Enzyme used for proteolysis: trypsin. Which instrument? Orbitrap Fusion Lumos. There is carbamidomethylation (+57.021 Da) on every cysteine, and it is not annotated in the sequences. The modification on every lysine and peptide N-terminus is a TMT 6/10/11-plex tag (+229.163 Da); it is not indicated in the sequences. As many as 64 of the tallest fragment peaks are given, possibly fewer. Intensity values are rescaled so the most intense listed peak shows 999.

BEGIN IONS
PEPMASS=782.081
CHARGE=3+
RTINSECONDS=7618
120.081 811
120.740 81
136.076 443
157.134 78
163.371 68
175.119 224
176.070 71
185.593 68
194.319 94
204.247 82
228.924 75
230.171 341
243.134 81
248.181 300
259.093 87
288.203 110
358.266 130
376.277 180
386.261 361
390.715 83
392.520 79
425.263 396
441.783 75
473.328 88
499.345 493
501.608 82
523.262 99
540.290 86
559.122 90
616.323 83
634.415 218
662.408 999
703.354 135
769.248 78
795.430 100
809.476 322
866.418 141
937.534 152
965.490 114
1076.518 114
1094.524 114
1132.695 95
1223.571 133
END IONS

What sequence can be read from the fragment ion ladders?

The precursor at m/z 782.081, charge 3+, has a neutral mass of 2343.221 Da.

y series, C-terminal end first, starting from the mass of water plus a proton (19.018):
y1 175.119: +156.101 = R
y2 288.203: +113.084 = L/I
y3 425.263: +137.060 = H
y4 540.290: +115.027 = D
y5 703.354: +163.064 = Y
y6 866.418: +163.064 = Y
y7 965.490: +99.072 = V
y8 1094.524: +129.034 = E
y9 1223.571: +129.047 = E
The last y ion falls 1120.66 short of MH+, which corresponds to a gap, not read here

Reading from the N-terminal end, the b series starts at a proton (1.007):
b? 386.261: +385.254 = a gap consistent with R, or G + V, after taking off the terminal +229.16
b? 499.345: +113.084 = L/I
b? 662.408: +163.063 = Y
b? 809.476: +147.068 = F
b? 937.534: +128.058 = Q

Given the precursor mass, the b ion at 937.534 and the y ion at 1223.571 break bonds that are 184.13 apart: a gap consistent with A + L/I

Sequence with mass gaps: [gap 385.254]LYFQ[gap 184.13]EEVYYDHLR. L = Leu or Ile.

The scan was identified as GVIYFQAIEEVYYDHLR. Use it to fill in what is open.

385.254 = [TMT6plex]-GV (calculated 385.253)
184.13 = AI (calculated 184.121)
Its calculated mass is 2343.210 Da, and the precursor gives 2343.221.

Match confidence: firm, 99%
Ion assignments: imm F 120.081, imm Y 136.076, y1 175.119, cleaved tag 230.171, int IE 243.134, int EE 259.093, y2 288.203, a2 358.266, b2 386.261, y3 425.263, b3 499.345, y4-NH3 523.262, y4 540.290, a4 634.415, b4 662.408, y5 703.354, b5 809.476, y6 866.418, b6 937.534, y7 965.490, y8-H2O 1076.518, y8 1094.524, y9 1223.571